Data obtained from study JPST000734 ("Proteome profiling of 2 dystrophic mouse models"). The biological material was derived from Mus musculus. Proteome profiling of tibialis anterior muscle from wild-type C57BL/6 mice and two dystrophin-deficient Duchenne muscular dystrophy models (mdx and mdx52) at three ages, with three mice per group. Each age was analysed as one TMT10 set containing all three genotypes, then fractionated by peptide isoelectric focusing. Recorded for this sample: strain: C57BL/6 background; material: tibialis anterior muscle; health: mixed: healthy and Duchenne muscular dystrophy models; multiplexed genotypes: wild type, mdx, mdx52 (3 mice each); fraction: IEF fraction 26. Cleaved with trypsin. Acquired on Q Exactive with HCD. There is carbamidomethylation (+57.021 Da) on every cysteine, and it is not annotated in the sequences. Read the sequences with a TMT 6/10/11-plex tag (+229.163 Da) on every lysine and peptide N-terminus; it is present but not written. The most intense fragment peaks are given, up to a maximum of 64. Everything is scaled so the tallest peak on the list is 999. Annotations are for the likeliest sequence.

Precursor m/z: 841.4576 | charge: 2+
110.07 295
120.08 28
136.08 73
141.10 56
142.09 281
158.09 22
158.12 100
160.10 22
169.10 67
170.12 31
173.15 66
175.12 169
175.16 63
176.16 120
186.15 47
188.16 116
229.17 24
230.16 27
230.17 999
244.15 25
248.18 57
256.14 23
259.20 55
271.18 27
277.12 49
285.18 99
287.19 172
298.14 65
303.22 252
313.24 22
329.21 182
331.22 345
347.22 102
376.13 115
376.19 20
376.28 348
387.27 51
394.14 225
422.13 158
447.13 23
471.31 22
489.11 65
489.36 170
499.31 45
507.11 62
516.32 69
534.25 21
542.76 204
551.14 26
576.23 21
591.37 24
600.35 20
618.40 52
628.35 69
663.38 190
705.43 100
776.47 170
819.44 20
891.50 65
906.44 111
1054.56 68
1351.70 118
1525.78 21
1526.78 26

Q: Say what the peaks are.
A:
cleaved tag 230.17
y1 376.28
b1 331.22
a1 303.22
y2 489.36
y5 776.47
y10 1351.70
b6 906.44
y4 705.43
imm(Y) 136.08
b4 628.35
y7 1054.56
y6 891.50
int. PAQ(+0.98) 298.14
y3 618.40
b3 499.31
a3 471.31
int. PAQ(+0.98)YD 576.23
a4 600.35

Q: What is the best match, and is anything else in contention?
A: TPAQ(+0.98)YDASELK
Estimated probability: 0.99

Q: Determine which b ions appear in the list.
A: b1, b3, b4 and b6.

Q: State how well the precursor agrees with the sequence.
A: Theory gives m/z 841.4561; the error is then +1.8 ppm.

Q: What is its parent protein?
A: Annexin A2 (Anxa2, P07356), residues 105 to 115.

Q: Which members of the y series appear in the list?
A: y1, y2, y3, y4, y5, y6, y7 and y10.